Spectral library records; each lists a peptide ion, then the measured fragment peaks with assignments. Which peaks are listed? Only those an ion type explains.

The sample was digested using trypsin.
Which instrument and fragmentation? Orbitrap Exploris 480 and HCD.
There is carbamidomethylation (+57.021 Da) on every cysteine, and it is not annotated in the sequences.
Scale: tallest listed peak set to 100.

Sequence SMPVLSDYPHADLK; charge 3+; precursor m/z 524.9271
104.0526 93 imm(M)
110.0709 21 imm(H)
129.1022 43 y1-H2O
130.0861 12 y1-NH3
136.0756 27 imm(Y)
147.1127 38 y1
191.0843 100 a2
219.0784 25 b2
260.1958 66 y2
310.2114 21 internal-PVL
421.1827 13 internal-PHAD
446.2604 15 y4
512.2692 16 internal-PVLSD
579.7901 18 y10++
583.3169 15 y5
629.3251 61 y11++
680.3695 54 y6
843.4336 20 y7
958.4607 18 y8
1045.4884 49 y9
1158.5726 41 y10
Assignment confidence: very strong

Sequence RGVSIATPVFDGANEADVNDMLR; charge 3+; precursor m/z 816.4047
102.0548 14 imm(E)
120.0806 72 imm(F)
175.1190 36 y1
244.0915 20 internal-DGA
320.1225 15 internal-FDG
419.2445 13 y3
459.2217 20 internal-PVFD
584.3483 25 b6
648.3132 39 y5
667.3851 20 b7-H2O
685.3972 100 b7
747.3796 34 y6
853.5287 14 a9
862.4048 60 y7
881.5191 74 b9
933.4441 84 y8
1028.5939 26 b10
1062.4835 33 y9
1143.6073 21 b11
1159.4941 14 y10-NH3
1176.5300 45 y10
1200.6371 16 b12
1271.6848 26 b13
1304.5964 16 y12
Assignment confidence: very strong

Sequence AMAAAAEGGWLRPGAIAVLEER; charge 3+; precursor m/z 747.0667
104.0533 6 imm(M)
115.0867 15 internal-AA-CO
143.0815 26 internal-AA
175.0900 74 a2
175.1184 20 y1
203.0848 74 b2
214.1183 22 internal-AAA
274.1218 77 b3
285.1558 20 internal-AAAA
304.1609 20 y2
317.1641 10 a4
345.1589 36 b4
388.1982 8 a5
416.1957 23 b5
487.2360 12 b6
605.8483 10 y11++
662.3937 7 y12++
755.4335 8 y13++
783.9388 16 y14++
784.4399 18 y14++ isotope
812.4520 79 y15++
876.9747 64 y16++
912.4918 100 y17++
948.0118 90 y18++
983.5288 59 y19++
1019.0494 73 y20++
1054.5895 24 y10
1264.6320 14 b13-H2O
Assignment confidence: strong